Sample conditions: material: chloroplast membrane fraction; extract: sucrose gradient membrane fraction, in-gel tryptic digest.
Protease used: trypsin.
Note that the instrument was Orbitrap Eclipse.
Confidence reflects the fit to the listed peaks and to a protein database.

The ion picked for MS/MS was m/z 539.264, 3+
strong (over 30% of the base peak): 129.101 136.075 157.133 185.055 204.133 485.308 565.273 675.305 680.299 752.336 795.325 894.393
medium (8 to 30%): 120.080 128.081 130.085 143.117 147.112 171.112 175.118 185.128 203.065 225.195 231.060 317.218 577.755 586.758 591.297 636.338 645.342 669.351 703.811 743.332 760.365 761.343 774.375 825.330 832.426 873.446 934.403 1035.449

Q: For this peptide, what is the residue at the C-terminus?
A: Lysine [K].

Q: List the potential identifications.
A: DDNGNVKLDC[+57.0215]PAIGK
Confidence: 0.99

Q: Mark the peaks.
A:
129.101 → y1-18
130.085 → y1-17
147.112 → y1
203.065 → a2
204.133 → y2
231.060 → b2
317.218 → y3
485.308 → y5
636.338 → y12(2+)
645.342 → y6
743.332 → b7
760.365 → y7
873.446 → y8
Probable second peptide in the scan: LPSFHTC[+57.0215]VGANEER [z=3] - y1 175.118, y6 675.305, y7 774.375, y8 934.403, y9 1035.449